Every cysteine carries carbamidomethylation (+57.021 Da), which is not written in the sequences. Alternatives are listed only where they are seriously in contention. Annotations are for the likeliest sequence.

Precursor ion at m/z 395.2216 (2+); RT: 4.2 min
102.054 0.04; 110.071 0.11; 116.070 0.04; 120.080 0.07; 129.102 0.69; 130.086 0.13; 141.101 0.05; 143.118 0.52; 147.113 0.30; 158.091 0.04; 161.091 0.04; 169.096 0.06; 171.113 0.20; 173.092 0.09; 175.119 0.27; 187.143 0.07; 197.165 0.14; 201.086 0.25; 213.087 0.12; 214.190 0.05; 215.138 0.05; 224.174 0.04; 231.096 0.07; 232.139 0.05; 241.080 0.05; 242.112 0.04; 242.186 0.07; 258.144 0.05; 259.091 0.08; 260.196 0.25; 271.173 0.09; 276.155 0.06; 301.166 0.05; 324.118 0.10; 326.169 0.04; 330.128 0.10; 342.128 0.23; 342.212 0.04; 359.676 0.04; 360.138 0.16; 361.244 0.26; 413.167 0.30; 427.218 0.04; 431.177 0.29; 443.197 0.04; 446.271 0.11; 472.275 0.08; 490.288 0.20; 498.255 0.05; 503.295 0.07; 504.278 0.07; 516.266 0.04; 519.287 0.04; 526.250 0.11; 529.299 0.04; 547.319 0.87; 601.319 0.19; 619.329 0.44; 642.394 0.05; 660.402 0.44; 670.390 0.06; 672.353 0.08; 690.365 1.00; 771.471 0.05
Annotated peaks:
mz,ion
147.113,y1 +K
260.196,y2 +I
361.244,y3 +T
490.288,y4 +E
619.329,y5 +E
690.365,y6 +A
171.113,b2 +VA
129.102,y1-H2O
130.086,y1-NH3
242.186,y2-H2O
472.275,y4-H2O
601.319,y5-H2O
301.166,y5-H2O²⁺
672.353,y6-H2O
143.118,a2
330.128,AEE internal
342.128,EET-H2O internal
360.138,EET internal
431.177,AEET internal
102.054,imm. E
First choice: VAEETIK (almost certain)
Mods: none
Formula: C34H60N8O13
Precursor mass error: +0.8 ppm
Bonds covered: 6 of 6
Observed mass: 788.429 Da
Order not fixed by the main ion series: none

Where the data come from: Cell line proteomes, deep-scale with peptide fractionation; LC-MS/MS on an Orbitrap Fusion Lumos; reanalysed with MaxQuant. Digestion protease: trypsin. Measurements were performed with Orbitrap Fusion Lumos as the instrument.